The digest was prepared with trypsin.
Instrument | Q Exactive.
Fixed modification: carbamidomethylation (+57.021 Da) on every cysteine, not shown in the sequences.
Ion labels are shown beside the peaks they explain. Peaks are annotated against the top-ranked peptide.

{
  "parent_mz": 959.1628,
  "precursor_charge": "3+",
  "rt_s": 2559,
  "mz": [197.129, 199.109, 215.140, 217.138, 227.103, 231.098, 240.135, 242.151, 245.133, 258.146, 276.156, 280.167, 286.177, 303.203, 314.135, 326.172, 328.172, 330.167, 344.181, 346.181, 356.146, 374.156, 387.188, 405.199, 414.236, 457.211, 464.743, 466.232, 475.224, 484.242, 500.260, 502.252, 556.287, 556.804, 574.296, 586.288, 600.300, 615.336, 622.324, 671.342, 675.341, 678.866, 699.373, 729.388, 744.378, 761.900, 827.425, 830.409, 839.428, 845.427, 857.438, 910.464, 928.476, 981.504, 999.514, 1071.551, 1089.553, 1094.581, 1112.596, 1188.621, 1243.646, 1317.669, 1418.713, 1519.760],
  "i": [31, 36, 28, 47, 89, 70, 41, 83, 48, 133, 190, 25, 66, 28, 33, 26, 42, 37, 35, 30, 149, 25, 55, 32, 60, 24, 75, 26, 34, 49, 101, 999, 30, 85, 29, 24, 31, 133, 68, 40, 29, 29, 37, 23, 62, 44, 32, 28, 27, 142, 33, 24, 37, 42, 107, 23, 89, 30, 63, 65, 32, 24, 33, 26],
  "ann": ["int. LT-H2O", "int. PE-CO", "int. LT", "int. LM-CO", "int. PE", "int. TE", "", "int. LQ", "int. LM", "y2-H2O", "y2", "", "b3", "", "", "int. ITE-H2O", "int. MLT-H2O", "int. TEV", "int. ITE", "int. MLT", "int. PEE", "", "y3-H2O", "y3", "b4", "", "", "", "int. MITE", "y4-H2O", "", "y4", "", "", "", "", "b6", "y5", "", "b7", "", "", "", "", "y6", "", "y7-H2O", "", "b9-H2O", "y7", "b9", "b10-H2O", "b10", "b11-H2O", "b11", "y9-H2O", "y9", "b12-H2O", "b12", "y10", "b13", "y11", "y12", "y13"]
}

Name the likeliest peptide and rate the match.
TALQN(+0.98)AASVAALMLTTEVMITEIPEEK (confidence 95%)

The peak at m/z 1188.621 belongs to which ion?
Assignment for m/z 1188.621: y10, i.e. the last 10 residues (VMITEIPEEK), charge 1+.